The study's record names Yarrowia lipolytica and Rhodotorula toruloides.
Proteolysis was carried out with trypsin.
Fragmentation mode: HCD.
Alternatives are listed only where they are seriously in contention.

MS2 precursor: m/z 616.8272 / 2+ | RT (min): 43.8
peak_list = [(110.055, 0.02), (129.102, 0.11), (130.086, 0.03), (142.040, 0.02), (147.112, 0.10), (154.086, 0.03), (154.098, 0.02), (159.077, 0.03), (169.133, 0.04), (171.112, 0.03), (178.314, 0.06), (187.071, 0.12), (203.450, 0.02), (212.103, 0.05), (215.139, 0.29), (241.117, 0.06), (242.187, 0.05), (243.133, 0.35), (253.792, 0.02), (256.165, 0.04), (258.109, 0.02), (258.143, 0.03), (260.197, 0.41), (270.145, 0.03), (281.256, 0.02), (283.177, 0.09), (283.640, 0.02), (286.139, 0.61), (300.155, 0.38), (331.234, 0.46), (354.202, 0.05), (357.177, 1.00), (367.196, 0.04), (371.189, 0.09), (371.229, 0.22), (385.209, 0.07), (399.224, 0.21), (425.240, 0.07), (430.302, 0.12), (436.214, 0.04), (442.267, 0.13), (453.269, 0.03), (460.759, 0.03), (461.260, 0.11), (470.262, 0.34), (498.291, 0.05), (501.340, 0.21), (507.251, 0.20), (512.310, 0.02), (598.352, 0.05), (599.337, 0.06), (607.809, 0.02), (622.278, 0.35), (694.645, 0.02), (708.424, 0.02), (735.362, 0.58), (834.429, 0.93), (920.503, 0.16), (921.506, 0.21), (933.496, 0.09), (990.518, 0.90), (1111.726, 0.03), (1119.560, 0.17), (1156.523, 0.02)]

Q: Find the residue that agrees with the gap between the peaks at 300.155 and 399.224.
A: The interval measures 99.069 and matches valine (V), residue mass 99.068.

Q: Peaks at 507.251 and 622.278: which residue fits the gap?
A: Measured gap 115.027 versus residue mass 115.027: a match to aspartate (D).

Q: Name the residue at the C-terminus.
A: R, arginine.

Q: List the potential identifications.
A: IEGVVIDASSSR
Confidence: confident, 99%
Alternative assignments: n/a

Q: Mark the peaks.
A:
* 436.21 = y4
* 507.25 = y5
* 622.28 = y6
* 735.36 = y7
* 834.43 = y8
* 933.50 = y9
* 990.52 = y10
* 1119.56 = y11
* 243.13 = b2
* 300.16 = b3
* 399.22 = b4
* 498.29 = b5
* 215.14 = a2
* 371.23 = a4
* 159.08 = internal-AS
* 187.07 = internal-EG
* 256.17 = internal-GVV
* 286.14 = internal-EGV
* 385.21 = internal-EGVV

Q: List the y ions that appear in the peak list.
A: y4, y5, y6, y7, y8, y9, y10 and y11.

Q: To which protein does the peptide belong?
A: K Homology domain-containing protein (AAT19DRAFT_13109, A0A2T0ADL2, Rhodotorula toruloides), residues 189 to 200; the same sequence is also encoded elsewhere (other genes: 1).

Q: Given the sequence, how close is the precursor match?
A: Calculated m/z 616.8277 implies an error of -0.8 ppm.

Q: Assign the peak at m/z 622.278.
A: It is y6 at m/z 622.278: the last 6 residues (DASSSR), charge 1+.